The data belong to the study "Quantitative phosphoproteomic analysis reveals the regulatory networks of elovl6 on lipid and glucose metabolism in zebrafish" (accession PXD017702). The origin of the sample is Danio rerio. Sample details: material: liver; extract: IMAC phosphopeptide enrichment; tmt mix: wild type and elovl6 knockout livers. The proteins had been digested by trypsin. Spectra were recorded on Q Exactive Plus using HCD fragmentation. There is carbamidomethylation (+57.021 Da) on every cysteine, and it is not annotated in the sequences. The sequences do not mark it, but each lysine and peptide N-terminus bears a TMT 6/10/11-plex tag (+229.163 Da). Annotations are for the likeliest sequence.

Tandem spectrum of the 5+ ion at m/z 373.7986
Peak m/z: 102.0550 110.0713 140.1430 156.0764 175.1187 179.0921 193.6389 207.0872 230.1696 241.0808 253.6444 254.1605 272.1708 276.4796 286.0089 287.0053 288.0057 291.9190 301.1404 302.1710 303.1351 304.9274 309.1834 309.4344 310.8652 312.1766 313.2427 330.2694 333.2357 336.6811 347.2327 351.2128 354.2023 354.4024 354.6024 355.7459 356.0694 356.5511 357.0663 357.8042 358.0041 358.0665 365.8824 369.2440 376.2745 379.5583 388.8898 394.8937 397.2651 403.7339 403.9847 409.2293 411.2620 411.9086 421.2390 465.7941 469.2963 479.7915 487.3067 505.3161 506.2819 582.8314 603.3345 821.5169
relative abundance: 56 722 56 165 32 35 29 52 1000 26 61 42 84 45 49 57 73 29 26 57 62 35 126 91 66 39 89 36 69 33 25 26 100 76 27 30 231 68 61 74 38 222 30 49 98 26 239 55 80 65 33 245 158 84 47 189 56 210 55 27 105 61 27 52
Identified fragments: 230.1696: whole tag, 110.0713: immonium H, 409.2293: y3, 479.7915: b6++, 156.0764: y1, 411.2620: b5++, 506.2819: y4, 354.2023: parent-H3PO4^5, 354.4024: parent-H3PO4^5 M+1, 303.1351: y7+++, 253.6444: y4++, 582.8314: b8-H3PO4++, 302.1710: y5++, 821.5169: b5, 312.1766: y2, 336.6811: y6-H3PO4++, 365.8824: b7+++, 193.6389: b1++, 354.6024: parent-H3PO4^5 M+2, 603.3345: y5, 351.2128: PPR internal, 347.2327: b4++
Suggested sequence: RPPLQHHS[+79.9663]PPPRH
Confidence: 99%
Not ruled out: -
PTMs: phosphorylation on S8; Elemental formula: C77[13C]4H127N27[15N]O21P; Calculated monoisotopic mass: 1863.9573 Da; Precursor mass error: -0.4 ppm; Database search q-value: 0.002